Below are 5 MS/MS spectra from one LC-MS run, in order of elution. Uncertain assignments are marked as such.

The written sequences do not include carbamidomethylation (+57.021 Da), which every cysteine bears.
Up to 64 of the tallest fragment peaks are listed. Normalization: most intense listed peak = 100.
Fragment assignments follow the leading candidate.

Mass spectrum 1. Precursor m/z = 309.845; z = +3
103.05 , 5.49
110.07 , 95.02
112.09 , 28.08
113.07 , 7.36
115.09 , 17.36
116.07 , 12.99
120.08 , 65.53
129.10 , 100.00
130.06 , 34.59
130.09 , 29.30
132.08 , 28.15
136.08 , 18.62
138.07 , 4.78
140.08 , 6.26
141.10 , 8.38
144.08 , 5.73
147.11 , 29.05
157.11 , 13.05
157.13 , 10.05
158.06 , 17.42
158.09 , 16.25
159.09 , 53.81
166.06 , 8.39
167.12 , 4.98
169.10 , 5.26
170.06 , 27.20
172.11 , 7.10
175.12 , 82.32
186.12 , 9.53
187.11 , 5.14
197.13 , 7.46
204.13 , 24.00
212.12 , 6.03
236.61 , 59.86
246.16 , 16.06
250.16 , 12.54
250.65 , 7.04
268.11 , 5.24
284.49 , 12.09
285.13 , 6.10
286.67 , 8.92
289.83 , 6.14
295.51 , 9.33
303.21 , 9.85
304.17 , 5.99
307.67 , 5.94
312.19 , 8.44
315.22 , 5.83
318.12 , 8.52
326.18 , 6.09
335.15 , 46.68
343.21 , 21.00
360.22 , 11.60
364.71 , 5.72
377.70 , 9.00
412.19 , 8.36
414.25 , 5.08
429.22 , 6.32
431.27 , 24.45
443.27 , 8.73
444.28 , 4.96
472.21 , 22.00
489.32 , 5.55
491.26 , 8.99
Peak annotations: y1 +R = 175.12, y3 +AP = 343.21, y3(2+) = 172.11, y4(2+) +R = 250.16, b4 = 429.22, y1-H2O = 157.11, y1-NH3 = 158.09, y3-NH3 = 326.18, y7-NH3(2+) = 377.70, b4-NH3 = 412.19, parent-NH3(3+) = 304.17, Imm-R-NH3 = 112.09
Potential peptides:
  RSGQRAPR, probability 0.85
  SQRGRAPR, probability 0.05
Calculated mass: 926.5158 Da
Protein: Uncharacterized protein (ERS027659_01862, A0A655ACE1)
Organism: Mycobacterium tuberculosis
Observed mass: 926.513 Da

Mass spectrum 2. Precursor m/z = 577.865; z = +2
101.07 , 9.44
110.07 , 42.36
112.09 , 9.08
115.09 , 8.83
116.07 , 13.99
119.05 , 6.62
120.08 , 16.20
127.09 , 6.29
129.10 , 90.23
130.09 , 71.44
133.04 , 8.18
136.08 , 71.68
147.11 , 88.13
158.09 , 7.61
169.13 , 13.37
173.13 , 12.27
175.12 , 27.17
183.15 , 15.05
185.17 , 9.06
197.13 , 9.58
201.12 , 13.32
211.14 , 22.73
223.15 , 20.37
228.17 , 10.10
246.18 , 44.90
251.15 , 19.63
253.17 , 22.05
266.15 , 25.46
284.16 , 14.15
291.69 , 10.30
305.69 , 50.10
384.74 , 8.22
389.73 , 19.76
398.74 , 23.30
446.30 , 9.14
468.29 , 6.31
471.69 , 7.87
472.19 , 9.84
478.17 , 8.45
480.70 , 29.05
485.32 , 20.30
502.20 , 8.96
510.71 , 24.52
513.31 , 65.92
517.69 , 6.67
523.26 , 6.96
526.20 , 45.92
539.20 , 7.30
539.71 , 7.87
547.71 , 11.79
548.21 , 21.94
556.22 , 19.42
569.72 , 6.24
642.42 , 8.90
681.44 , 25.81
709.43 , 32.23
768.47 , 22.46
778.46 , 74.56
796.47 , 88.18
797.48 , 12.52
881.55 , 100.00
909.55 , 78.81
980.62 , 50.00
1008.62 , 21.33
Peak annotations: y1 +K = 147.11, y2 +V = 246.18, y4 +SL = 446.30, y6 +PV = 642.42, b5 = 513.31, b6(2+) +P = 305.69, b7 +V = 709.43, b8 +S = 796.47, b8(2+) = 398.74, b9 +L = 909.55, b10 +V = 1008.62, y1-H2O = 129.10, y1-NH3 = 130.09, y2-H2O = 228.17, b2-NH3 = 253.17, b8-H2O = 778.46, b8-H2O(2+) = 389.73, a5 = 485.32, a7 = 681.44, a8 = 768.47, a9 = 881.55, a10 = 980.62, int VP-CO = 169.13, int SL-CO = 173.13, int VP = 197.13, int SL = 201.12, int PVS-H2O = 266.15, int PVS = 284.16, Imm-R-NH3 = 112.09
Potential peptides:
  LRSGVPVSLVK, probability 0.99
Calculated mass: 1153.7183 Da
Protein: BPI fold-containing family B member 1 (BPIFB1, Q8TDL5)
Organism: Homo sapiens
Observed mass: 1153.715 Da

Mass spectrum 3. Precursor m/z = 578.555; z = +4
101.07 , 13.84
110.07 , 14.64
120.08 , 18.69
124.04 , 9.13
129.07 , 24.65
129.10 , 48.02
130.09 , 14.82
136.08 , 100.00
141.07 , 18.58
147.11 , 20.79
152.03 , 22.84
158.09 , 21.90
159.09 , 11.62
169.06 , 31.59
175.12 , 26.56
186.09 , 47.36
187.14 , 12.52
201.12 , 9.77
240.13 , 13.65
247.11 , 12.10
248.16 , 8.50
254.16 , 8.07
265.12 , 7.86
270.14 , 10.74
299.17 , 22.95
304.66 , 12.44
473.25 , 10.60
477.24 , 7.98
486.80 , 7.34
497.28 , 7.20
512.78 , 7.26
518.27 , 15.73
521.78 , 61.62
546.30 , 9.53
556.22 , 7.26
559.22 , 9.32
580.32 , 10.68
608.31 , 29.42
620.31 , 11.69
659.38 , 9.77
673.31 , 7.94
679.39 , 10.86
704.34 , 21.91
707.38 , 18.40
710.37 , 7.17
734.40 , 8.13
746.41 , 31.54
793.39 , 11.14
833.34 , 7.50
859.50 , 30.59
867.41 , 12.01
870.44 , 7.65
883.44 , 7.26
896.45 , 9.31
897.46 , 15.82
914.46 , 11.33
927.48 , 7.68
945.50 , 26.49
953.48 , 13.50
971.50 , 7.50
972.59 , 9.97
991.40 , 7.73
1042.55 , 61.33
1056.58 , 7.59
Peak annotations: y1 +K = 147.11, y2 +T = 248.16, y8 = 945.50, y8(2+) = 473.25, y9 +P = 1042.55, y9(2+) = 521.78, y12(2+) +YTL = 710.37, b2 +GQ = 186.09, b7 = 793.39, y1-H2O = 129.10, y1-NH3 = 130.09, y9-H2O(2+) = 512.78, b2-NH3 = 169.06, a2 = 158.09, int PREPQ = 608.31, int PREPQV = 707.38, Imm-Q = 101.07, Imm-Y = 136.08
Potential peptides:
  GQPREPQVYTLPPSRDELTK, probability 0.90
Calculated mass: 2310.1968 Da
Observed mass: 2310.191 Da

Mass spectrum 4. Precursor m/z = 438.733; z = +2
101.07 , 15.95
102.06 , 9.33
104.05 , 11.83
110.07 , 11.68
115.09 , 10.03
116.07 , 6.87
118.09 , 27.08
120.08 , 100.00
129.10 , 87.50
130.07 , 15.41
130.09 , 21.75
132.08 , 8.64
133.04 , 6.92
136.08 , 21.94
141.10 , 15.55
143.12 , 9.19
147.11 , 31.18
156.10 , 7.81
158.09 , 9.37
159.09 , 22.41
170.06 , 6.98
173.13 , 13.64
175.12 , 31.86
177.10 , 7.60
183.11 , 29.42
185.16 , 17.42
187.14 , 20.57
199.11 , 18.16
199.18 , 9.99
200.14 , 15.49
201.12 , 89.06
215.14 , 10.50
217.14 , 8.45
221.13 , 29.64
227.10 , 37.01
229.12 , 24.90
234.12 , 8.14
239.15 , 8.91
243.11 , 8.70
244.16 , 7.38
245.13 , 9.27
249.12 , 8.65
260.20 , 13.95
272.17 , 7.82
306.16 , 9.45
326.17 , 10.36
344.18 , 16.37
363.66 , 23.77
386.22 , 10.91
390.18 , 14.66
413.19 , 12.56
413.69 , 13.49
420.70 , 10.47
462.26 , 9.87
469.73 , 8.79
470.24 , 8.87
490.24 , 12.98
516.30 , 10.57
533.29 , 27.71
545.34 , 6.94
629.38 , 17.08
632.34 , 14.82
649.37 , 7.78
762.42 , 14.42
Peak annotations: none made
Potential peptides: no peptide assigned
Observed mass: 875.451 Da

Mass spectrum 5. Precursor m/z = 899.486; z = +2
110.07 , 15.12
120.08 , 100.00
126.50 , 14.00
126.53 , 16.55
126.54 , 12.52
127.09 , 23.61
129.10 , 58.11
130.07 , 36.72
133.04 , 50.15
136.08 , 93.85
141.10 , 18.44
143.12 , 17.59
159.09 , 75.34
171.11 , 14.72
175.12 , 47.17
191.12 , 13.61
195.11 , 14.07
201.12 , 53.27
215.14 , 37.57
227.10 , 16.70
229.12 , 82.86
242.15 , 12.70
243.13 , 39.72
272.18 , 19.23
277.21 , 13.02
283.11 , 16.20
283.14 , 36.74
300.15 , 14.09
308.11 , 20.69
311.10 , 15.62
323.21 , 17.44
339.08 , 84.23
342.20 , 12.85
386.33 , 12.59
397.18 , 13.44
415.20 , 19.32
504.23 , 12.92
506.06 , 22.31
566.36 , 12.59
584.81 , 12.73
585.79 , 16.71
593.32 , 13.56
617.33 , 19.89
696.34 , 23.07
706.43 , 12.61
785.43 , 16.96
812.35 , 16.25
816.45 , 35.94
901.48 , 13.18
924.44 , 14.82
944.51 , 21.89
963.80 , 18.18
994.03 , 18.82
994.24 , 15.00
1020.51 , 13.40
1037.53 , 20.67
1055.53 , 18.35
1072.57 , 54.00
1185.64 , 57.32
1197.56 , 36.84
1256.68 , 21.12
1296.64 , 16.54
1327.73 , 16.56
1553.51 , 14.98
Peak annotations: y1 +R = 175.12, y5 = 617.33, y7 +AK = 816.45, y8 +Q = 944.51, y9 +Q = 1072.57, y10 +L = 1185.64, y10(2+) = 593.32, y11 +A = 1256.68, y12 +A = 1327.73, y14(2+) +LE = 785.43, b2 +VE = 229.12, b3 +L = 342.20, y9-NH3 = 1055.53, y10-NH3(2+) = 584.81, a2 = 201.12
Potential peptides:
  VELEAALQQAKEELAR, probability 0.99
Calculated mass: 1796.9632 Da
Protein: Keratin, type II cytoskeletal 4 (KRT4, P19013)
Organism: Homo sapiens
Observed mass: 1796.957 Da

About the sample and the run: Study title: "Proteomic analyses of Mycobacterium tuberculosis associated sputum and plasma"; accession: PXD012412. The study covers Mycobacterium tuberculosis and Homo sapiens. Sample conditions: extract: FASP tryptic digest. Protein digestion was performed with trypsin. The mass spectrometer used was Q Exactive, with HCD as the fragmentation method.